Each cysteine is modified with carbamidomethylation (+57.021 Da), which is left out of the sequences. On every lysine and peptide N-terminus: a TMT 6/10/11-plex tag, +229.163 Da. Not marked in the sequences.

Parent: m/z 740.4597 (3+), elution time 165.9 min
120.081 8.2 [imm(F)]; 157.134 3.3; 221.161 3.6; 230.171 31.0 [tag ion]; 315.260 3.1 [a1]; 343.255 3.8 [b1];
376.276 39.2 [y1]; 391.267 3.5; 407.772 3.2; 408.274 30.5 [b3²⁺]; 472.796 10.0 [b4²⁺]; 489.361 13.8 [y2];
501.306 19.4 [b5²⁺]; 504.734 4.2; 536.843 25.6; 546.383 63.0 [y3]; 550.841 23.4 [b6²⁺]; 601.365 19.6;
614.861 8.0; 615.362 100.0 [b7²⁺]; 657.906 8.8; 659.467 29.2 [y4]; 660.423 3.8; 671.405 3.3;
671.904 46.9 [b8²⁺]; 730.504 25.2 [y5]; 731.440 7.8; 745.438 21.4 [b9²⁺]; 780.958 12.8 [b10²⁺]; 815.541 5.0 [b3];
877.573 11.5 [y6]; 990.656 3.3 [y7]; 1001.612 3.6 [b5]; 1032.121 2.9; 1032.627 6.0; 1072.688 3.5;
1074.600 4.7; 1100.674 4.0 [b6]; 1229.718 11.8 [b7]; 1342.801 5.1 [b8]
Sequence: LKDEGVELFAIGIK [firm]
PTMs: only the fixed ones
Calculated mass: 2218.3545 Da
Share of listed intensity explained: 82%
Backbone bonds with an ion: 12 of 13
From protein: Collagen alpha-1(XII) chain (COL12A1, Q99715)
Location: 1323-1336
Protein's organism: Homo sapiens

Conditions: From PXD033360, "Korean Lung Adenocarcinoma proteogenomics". The specimen is from Homo sapiens. Recorded for this sample: material: lung tissue; clinical group: never-smoker lung adenocarcinoma without EGFR or ALK alteration; extract: tryptic peptides, high-pH reversed-phase fraction, global proteome; fraction: 15. Proteolytic enzyme: trypsin. The peptide ions were fragmented by HCD; the mass spectrometer was Q Exactive.